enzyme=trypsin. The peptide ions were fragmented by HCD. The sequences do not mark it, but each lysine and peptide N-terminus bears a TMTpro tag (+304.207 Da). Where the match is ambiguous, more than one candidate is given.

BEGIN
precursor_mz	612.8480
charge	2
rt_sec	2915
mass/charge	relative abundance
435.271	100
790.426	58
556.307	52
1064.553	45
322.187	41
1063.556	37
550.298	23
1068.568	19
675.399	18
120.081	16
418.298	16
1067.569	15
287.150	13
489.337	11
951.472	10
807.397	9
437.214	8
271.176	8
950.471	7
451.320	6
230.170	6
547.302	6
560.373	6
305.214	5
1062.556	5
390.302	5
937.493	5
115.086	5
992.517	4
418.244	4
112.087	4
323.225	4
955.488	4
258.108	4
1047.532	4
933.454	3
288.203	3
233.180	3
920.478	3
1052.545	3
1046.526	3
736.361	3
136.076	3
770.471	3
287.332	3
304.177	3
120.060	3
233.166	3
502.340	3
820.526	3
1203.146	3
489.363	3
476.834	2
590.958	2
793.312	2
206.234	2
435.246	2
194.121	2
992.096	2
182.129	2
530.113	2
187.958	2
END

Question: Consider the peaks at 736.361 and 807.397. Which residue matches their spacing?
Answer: Gap: 71.036 | Match: alanine (A) | Residue mass: 71.037

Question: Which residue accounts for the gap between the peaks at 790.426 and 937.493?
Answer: The spacing comes out at 147.067. That corresponds to phenylalanine (F), residue mass 147.068.

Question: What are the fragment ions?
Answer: 288.203 (y2+ +RL); 435.271 (y3+ +F); 550.298 (y4+ +D); 736.361 (y6+ +AD); 807.397 (y7+ +A); 418.298 (b1+ +L); 489.337 (b2+ +A); 560.373 (b3+ +A); 675.399 (b4+ +D); 790.426 (b5+ +D); 937.493 (b6+ +F); 547.302 (b7++ +R); 271.176 (y2-NH3+); 418.244 (y3-NH3+); 390.302 (a1+); 258.108 (int AAD); 304.177 (int FR); 112.087 (imm R-NH3); 120.081 (imm F); 305.214 (tag ion)

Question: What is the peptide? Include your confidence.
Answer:
1. LAADDFRL (0.99)